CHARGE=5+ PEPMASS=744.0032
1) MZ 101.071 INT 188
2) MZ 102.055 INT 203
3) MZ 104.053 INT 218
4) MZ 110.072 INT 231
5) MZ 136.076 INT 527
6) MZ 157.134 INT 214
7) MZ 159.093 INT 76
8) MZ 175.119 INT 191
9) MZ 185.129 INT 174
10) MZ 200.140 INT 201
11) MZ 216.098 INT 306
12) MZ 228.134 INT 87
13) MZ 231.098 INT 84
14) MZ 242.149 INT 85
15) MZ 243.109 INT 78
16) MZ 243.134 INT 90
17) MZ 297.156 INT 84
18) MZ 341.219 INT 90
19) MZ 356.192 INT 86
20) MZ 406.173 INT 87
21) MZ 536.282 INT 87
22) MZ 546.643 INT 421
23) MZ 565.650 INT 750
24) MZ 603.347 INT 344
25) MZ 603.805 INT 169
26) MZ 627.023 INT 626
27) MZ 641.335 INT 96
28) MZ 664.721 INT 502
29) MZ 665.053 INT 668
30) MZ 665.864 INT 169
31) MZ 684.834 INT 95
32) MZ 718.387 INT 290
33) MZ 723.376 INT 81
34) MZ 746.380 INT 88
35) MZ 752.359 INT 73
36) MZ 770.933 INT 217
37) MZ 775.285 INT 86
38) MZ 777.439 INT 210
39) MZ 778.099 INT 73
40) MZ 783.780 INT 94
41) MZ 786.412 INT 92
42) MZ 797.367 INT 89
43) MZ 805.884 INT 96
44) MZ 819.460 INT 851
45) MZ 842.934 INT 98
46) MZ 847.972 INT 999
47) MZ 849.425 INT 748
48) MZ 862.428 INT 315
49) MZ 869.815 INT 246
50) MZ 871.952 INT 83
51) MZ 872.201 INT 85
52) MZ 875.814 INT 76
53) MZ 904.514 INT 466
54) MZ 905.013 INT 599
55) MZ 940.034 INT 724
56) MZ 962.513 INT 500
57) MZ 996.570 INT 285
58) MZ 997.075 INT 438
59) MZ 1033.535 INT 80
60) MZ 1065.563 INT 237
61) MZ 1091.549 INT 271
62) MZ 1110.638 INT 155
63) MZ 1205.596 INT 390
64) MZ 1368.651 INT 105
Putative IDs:
1) ALYRDVMLENYQNLLALGPPLHKPDVISHLER picked at isotope +1	90%
Modified residues: none | Monoisotopic mass: 3713.9716 Da | Explained intensity: 85% | Source protein: Zinc finger protein 74 (ZNF74, Q16587) | Residues: 66-97 | Organism: Homo sapiens
Ions assigned: Imm-Q (101.071), Imm-E (102.055), Imm-M (104.053), Imm-H (110.072), Imm-Y (136.076), a2 (157.134), y1 (175.119), b2 (185.129), internal-NL-CO (200.140), internal-NL (228.134), internal-ALG (242.149), internal-QN (243.109), internal-LE (243.134), internal-NLL (341.219), internal-QNL (356.192), internal-NYQ (406.173), y14³⁺ (546.643), y15³⁺ (565.650), y16³⁺ (603.347), y17³⁺ (627.023), y5 (641.335), y18³⁺ (664.721), y18³⁺ iso1 (665.053), y11²⁺ (665.864), b11²⁺ (684.834), b6 (718.387), y13²⁺ (770.933), b13-NH3²⁺ (797.367), b13²⁺ (805.884), y14²⁺ (819.460), y15²⁺ (847.972), b7 (849.425), b14²⁺ (862.428), y16²⁺ (904.514), y16²⁺ iso1 (905.013), y17²⁺ (940.034), b8 (962.513), y18²⁺ (996.570), y18²⁺ iso1 (997.075), y9 (1065.563), b9 (1091.549), b10 (1205.596), b11 (1368.651)

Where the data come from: Organism: Homo sapiens. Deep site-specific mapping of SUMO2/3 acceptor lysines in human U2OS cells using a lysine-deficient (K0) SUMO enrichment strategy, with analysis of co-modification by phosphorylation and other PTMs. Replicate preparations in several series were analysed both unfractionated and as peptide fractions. Experimental condition: strain: U2OS; material: cells; method: Q Exactive HF; fraction: F6. Proteolysis: trypsin. Fragmented using HCD.